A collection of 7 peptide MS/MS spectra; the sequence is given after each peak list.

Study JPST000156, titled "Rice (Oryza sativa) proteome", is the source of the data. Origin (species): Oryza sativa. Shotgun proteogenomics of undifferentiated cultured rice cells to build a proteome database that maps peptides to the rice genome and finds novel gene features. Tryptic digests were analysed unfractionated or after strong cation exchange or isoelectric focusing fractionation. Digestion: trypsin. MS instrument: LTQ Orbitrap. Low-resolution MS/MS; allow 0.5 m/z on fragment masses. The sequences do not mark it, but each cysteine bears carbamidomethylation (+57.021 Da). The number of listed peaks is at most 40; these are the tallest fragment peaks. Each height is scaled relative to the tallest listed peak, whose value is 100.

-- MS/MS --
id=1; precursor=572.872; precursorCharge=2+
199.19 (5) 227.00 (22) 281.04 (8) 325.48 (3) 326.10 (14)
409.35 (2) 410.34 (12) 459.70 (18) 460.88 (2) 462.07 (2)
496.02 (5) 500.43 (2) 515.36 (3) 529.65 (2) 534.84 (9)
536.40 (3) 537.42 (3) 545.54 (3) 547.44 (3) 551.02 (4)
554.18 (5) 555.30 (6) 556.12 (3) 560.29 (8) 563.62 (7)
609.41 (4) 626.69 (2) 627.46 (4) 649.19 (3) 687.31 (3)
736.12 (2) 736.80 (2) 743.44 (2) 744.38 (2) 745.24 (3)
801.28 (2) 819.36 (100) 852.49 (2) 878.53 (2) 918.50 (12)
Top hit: LLVPLISAYR 0.99
Backbone bonds with an ion: 4 of 9
Observed mass: 1143.729 Da
What each peak is:
- 496.02: y_4
- 609.41: y_5
- 819.36: y_7
- 410.34: y_7++
- 918.50: y_8
- 459.70: y_8++
- 227.00: b_2
- 326.10: b_3
- 536.40: b_5
- 649.19: b_6
- 801.28: y_7-H2O
- 199.19: a_2

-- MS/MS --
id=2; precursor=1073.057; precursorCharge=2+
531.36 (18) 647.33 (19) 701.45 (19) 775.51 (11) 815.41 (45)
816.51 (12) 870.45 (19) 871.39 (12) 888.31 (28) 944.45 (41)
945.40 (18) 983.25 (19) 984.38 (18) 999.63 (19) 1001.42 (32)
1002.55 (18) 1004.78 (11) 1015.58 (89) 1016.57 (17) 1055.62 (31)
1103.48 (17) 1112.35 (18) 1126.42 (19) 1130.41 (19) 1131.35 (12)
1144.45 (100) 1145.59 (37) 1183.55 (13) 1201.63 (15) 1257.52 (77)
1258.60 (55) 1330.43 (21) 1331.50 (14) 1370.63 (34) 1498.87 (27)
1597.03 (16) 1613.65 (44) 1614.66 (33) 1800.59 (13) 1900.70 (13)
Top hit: TPSFVDQLIEAENGLGEVVK 0.99
Backbone bonds with an ion: 11 of 19
Observed mass: 2144.099 Da
What each peak is:
- 531.36: y_5
- 701.45: y_7
- 815.41: y_8
- 944.45: y_9
- 1015.58: y_10
- 1144.45: y_11
- 1257.52: y_12
- 1370.63: y_13
- 1498.87: y_14
- 1613.65: y_15
- 647.33: b_6
- 775.51: b_7
- 888.31: b_8
- 1001.42: b_9
- 1130.41: b_10
- 1201.63: b_11
- 1330.43: b_12
- 1800.59: b_17
- 1126.42: y_11-H2O
- 870.45: b_8-H2O
- 983.25: b_9-H2O
- 1112.35: b_10-H2O
- 1183.55: b_11-H2O
- 816.51: y_8 isotope
- 945.40: y_9 isotope
- 1002.55: b_9 isotope
- 1016.57: y_10 isotope
- 1131.35: b_10 isotope
- 1145.59: y_11 isotope
- 1258.60: y_12 isotope
- 1331.50: b_12 isotope

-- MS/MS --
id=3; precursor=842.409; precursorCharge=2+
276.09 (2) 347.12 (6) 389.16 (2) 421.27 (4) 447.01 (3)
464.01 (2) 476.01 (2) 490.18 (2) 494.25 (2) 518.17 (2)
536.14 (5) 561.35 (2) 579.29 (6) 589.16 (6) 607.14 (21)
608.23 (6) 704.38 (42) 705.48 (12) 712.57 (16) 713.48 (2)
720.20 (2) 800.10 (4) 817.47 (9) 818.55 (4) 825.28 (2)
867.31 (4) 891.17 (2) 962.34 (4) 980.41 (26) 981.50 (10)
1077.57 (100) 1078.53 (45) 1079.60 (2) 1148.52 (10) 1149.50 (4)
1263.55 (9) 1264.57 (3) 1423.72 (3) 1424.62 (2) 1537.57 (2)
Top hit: FLCDAPYLPESMLK 0.99
Backbone bonds with an ion: 6 of 13
Protein's organism: Oryza sativa
Observed mass: 1682.803 Da
What each peak is:
- 817.47: y_7
- 1077.57: y_9
- 1148.52: y_10
- 1263.55: y_11
- 1423.72: y_12
- 712.57: y_12++
- 421.27: b_3
- 536.14: b_4
- 867.31: b_7
- 1537.57: b_13
- 518.17: b_4-H2O
- 579.29: a_5
- 607.14: b_5 or y_5
- 704.38: y_6 or b_6
- 980.41: y_8 or b_8
- 818.55: y_7 isotope
- 1078.53: y_9 isotope
- 1149.50: y_10 isotope
- 1264.57: y_11 isotope

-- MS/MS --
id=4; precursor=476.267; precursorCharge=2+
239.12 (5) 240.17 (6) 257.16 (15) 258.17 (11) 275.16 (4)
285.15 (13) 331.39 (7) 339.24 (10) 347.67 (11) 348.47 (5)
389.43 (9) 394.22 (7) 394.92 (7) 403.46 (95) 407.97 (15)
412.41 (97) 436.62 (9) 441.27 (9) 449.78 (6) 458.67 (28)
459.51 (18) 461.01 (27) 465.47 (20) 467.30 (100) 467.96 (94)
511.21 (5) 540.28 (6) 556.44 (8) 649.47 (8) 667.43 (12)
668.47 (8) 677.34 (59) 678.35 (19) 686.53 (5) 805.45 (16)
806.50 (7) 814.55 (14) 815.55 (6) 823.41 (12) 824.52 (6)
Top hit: HFRVHQK 0.99
Backbone bonds with an ion: 6 of 6
Protein's organism: Oryza sativa
Observed mass: 950.519 Da
What each peak is:
- 275.16: y_2
- 412.41: y_3
- 511.21: y_4
- 667.43: y_5
- 814.55: y_6
- 407.97: y_6++
- 285.15: b_2
- 441.27: b_3
- 540.28: b_4
- 677.34: b_5
- 339.24: b_5++
- 805.45: b_6
- 403.46: b_6++
- 394.22: y_3-H2O
- 257.16: a_2 or y_2-H2O
- 467.30: precursor-H2O++
- 678.35: b_5 isotope
- 806.50: b_6 isotope
- 815.55: y_6 isotope

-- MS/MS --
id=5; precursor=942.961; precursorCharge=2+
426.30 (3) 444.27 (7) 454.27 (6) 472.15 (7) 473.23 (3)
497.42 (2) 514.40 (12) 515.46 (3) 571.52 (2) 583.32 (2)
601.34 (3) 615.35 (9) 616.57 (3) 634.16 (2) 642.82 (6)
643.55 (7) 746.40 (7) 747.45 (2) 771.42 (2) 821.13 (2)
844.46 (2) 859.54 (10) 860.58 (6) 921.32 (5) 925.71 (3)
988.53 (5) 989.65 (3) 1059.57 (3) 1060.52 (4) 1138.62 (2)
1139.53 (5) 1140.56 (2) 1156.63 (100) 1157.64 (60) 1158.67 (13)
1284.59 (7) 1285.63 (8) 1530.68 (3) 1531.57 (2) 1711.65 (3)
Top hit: (-17.03)-QSSWEKPAELMTPLER 0.99
Backbone bonds with an ion: 9 of 15
Protein's organism: Oryza sativa
Observed mass: 1883.907 Da
What each peak is:
- 514.40: y_4
- 615.35: y_5
- 746.40: y_6
- 859.54: y_7
- 988.53: y_8
- 1059.57: y_9
- 1156.63: y_10
- 1284.59: y_11
- 642.82: y_11++
- 472.15: b_4
- 601.34: b_5
- 1139.53: b_10
- 497.42: y_4-NH3
- 1138.62: y_10-H2O
- 454.27: b_4-H2O
- 583.32: b_5-H2O
- 444.27: a_4
- 473.23: b_4 isotope
- 515.46: y_4 isotope
- 747.45: y_6 isotope
- 860.58: y_7 isotope
- 989.65: y_8 isotope
- 1140.56: b_10 isotope
- 1157.64: y_10 isotope

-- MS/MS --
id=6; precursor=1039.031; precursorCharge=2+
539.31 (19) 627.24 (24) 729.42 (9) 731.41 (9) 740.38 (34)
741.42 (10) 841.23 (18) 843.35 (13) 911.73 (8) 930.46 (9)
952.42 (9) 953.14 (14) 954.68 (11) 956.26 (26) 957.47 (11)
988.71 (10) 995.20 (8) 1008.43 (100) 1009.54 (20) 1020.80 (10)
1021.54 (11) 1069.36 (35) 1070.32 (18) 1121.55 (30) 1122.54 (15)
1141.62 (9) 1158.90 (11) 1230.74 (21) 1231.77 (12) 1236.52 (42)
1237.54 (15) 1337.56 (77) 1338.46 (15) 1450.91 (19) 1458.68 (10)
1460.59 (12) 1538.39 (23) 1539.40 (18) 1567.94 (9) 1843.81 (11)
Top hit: ALEEALITDIPQMISSMSK 0.90
Backbone bonds with an ion: 7 of 18
Protein's organism: Oryza sativa
Observed mass: 2076.047 Da
What each peak is:
- 539.31: y_5
- 1008.43: y_9
- 1121.55: y_10
- 1236.52: y_11
- 1337.56: y_12
- 627.24: b_6
- 740.38: b_7
- 841.23: b_8
- 956.26: b_9
- 1069.36: b_10
- 1843.81: b_17
- 741.42: b_7 isotope
- 1009.54: y_9 isotope
- 1070.32: b_10 isotope
- 1122.54: y_10 isotope
- 1237.54: y_11 isotope
- 1338.46: y_12 isotope

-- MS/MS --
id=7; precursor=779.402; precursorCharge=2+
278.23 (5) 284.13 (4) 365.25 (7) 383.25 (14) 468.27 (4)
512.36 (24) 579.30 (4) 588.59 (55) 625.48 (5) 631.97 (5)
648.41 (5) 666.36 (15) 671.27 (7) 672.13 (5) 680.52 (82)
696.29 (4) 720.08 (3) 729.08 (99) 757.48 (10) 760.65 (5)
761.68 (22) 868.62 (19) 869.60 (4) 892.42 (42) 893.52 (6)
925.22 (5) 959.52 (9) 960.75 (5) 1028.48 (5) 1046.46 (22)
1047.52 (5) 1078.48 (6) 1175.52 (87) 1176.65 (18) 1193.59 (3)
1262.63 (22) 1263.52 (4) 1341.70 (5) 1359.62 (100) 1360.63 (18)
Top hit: TPPSPGEPVAIFMSK 0.99
Backbone bonds with an ion: 10 of 14
Observed mass: 1556.789 Da
What each peak is:
- 512.36: y_4
- 625.48: y_5
- 696.29: y_6
- 892.42: y_8
- 1078.48: y_10
- 1175.52: y_11
- 588.59: y_11++
- 1262.63: y_12
- 631.97: y_12++
- 1359.62: y_13
- 680.52: y_13++
- 729.08: y_14++
- 383.25: b_4
- 666.36: b_7
- 1046.46: b_11
- 1193.59: b_12
- 579.30: y_11-H2O++
- 1341.70: y_13-H2O
- 671.27: y_13-H2O++
- 278.23: b_3-H2O
- 648.41: b_7-H2O
- 1028.48: b_11-H2O
- 893.52: y_8 isotope
- 1047.52: b_11 isotope
- 1176.65: y_11 isotope
- 1263.52: y_12 isotope
- 1360.63: y_13 isotope